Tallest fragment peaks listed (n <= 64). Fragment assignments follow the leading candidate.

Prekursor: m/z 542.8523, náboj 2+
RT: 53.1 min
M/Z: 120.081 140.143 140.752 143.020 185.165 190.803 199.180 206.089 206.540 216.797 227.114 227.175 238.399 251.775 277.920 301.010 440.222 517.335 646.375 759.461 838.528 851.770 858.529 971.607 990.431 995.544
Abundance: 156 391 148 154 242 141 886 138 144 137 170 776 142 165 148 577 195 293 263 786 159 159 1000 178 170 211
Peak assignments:
517.34	y4
646.38	y5
759.46	y6
858.53	y7
971.61	y8
227.18	b2
199.18	a2
Leading candidate: ILVLELGK(+72.02)K
P(correct): 60%
Close rivals: ILVLELGKK(+72.02) 30%
The site of the modification is ambiguous.
Precursor neutral mass: 1083.690 Da

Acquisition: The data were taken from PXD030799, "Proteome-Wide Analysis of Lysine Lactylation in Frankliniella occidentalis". organism=Frankliniella sp. BIOUG14947-G11. Recorded for this sample: material: whole insect; extract: anti-lactyllysine immunoaffinity enrichment. Digest: trypsin. Tandem mass spectra were obtained on Q Exactive HF by means of HCD fragmentation.